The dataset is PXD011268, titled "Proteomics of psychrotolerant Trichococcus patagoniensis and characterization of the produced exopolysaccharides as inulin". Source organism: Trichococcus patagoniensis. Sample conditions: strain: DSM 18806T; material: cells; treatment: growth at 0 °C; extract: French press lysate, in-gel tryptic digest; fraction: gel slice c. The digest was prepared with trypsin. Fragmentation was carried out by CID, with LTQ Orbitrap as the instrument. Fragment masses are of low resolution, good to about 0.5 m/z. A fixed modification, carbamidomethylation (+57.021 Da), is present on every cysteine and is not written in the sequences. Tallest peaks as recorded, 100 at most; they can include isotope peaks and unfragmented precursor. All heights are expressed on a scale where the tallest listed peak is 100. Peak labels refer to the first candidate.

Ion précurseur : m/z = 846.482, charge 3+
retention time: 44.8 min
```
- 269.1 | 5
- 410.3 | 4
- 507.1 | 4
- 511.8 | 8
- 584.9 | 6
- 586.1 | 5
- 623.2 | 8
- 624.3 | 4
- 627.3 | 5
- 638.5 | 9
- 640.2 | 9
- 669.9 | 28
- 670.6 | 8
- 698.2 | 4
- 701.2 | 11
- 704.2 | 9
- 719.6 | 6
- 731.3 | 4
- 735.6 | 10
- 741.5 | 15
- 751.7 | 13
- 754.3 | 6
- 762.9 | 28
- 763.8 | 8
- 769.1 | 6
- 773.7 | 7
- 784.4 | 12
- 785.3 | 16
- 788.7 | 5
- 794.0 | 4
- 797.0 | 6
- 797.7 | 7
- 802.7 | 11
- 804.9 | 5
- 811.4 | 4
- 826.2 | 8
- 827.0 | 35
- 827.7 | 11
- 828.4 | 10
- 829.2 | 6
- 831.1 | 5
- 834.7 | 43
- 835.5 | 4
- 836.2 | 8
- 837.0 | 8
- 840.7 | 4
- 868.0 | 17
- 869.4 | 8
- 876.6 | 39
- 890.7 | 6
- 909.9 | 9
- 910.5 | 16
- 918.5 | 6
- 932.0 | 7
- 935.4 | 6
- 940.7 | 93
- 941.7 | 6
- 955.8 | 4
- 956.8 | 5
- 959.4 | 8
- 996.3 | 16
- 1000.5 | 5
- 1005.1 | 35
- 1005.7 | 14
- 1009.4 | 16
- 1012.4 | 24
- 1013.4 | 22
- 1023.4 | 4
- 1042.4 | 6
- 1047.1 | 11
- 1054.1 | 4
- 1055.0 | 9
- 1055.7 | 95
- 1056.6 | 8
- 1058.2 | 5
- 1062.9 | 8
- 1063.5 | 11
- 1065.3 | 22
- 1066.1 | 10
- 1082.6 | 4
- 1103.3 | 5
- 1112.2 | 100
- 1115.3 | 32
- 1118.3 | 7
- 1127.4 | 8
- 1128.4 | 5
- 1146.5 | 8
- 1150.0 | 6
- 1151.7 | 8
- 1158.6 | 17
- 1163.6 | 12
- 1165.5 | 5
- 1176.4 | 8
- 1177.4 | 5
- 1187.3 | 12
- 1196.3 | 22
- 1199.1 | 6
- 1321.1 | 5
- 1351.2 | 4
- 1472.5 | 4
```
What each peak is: 701.2 is y7; 1012.4 is y10; 669.9 is y13²⁺; 719.6 is y14²⁺; 762.9 is y15²⁺; 827.0 is y16²⁺; 876.6 is y17²⁺; 940.7 is y18²⁺; 1005.1 is y19²⁺; 1055.7 is y20²⁺; 704.2 is y20³⁺; 1112.2 is y21²⁺; 1151.7 is y11-NH3; 410.3 is b3-H2O; 640.2 is b5-H2O; 1115.3 is b20-H2O²⁺; 1158.6 is b21-H2O²⁺; 1187.3 is b22-H2O²⁺; 1196.3 is b22²⁺ or y22-H2O²⁺
What it could be:
- QWLTEQVQSVGLRPVDVVLVSGK (confident, 99%)
Modified residues: none; Monoisotopic mass: 2536.4013 Da; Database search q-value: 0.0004